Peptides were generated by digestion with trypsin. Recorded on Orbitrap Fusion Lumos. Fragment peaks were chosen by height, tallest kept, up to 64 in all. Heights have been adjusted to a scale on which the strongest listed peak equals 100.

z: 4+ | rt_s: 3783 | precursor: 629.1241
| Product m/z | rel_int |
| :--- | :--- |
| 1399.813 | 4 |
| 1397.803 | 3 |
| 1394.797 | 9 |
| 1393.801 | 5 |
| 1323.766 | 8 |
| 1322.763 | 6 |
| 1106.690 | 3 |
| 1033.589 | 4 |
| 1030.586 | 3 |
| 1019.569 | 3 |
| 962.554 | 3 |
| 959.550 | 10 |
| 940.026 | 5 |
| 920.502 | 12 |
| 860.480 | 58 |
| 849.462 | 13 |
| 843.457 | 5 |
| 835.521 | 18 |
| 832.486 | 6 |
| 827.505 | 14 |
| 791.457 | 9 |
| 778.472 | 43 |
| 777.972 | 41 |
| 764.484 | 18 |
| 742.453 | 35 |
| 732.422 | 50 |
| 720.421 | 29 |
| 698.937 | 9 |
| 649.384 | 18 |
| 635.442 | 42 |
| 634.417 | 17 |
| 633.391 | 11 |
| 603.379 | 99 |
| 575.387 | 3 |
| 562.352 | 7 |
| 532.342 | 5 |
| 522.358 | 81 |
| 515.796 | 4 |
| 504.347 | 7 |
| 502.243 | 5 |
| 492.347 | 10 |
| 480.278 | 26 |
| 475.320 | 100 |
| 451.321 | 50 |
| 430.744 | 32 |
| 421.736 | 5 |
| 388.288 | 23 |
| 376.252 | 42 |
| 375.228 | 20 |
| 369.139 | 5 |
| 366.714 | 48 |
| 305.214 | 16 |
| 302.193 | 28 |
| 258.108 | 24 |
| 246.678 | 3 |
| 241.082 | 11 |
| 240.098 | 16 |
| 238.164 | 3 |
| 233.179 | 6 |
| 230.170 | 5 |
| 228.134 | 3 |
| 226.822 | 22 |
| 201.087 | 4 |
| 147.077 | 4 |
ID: [TMTpro]-AVQEQVASEK[TMTpro]AELAK[TMTpro] - secure, 99%
Modified residues: a TMTpro tag on the N-terminus, a TMTpro tag on K10 and a TMTpro tag on K15; Precursor mass error: -0.4 ppm; Bond coverage: 14 of 14; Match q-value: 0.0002; Residues whose order the peaks leave open: none
Labelled peaks: 201.087 (AE internal), 228.134 (VQ internal), 240.098 (QE-H2O internal), 258.108 (QE internal), 305.214 (whole tag), 376.252 (b1), 451.321 (y1), 475.320 (b2), 504.347 (y2-H2O), 522.358 (y2), 562.352 (EK[TMTpro] internal), 575.387 (a3), 603.379 (b3), 633.391 (EK[TMTpro]A internal), 634.417 (y6++), 635.442 (y3), 649.384 (SEK[TMTpro] internal), 698.937 (y7++), 720.421 (ASEK[TMTpro] internal), 732.422 (b4), 742.453 (y8++), 764.484 (y4), 777.972 (y9++), 778.472 (y9++ isotope), 827.505 (y10++), 832.486 (a5), 835.521 (y5), 843.457 (b5-NH3), 860.480 (b5), 940.026 (b12++), 959.550 (b6), 1030.586 (b7)